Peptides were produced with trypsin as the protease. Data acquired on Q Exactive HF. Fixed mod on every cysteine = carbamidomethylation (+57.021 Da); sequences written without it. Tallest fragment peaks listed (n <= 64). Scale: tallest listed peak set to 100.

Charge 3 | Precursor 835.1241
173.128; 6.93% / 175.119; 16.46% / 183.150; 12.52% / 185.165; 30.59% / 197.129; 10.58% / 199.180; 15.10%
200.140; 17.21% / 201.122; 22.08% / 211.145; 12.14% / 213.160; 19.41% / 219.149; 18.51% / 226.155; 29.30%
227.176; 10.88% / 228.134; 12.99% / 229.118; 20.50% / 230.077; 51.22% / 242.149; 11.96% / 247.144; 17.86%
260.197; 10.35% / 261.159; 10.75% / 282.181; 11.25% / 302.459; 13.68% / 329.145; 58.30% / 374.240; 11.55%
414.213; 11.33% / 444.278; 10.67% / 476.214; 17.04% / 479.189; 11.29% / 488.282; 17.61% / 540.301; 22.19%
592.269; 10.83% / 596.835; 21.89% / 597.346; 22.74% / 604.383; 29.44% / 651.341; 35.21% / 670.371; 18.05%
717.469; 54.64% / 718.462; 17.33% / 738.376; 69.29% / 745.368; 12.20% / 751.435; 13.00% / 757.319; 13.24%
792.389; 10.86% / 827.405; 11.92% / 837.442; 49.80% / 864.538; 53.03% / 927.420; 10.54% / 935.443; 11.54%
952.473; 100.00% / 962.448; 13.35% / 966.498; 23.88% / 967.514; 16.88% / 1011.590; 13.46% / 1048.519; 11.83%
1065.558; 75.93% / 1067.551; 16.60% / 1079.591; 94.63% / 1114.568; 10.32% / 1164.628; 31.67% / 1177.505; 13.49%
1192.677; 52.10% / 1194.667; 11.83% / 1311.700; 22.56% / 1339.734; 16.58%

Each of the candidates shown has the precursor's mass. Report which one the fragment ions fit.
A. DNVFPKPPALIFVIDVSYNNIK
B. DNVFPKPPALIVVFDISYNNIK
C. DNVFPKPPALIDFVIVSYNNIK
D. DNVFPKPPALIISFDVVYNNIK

Option: A; peptide: DNVFPKPPALIFVIDVSYNNIK.

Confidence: very strong
Peak assignments: y8 952.473; b10 1079.591; y9 1065.558; y6 738.376; b3 329.145; b11 1192.677; b2 230.077; y7 837.442; y5 651.341; y10 1164.628; internal-VI-CO 185.165; internal-PKPPAL 604.383; internal-PK 226.155; b9 966.498; y11 1311.700; b10 2+ 540.301; internal-ID-CO 201.122; b11 2+ 596.835; internal-ID 229.118; internal-VI 213.160; internal-VF-CO 219.149; b12 2+ 670.371; internal-VF 247.144; y4 488.282; internal-NI-CO 200.140; b4 476.214; b12 1339.734; internal-LI-CO 199.180; internal-NI 228.134; y9-NH3 1048.519; y21 2+ 1194.667; y3 374.240; y8-NH3 935.443; internal-SYNN 479.189; internal-PAL 282.181; internal-LI 227.176; internal-IF 261.159; y2 260.197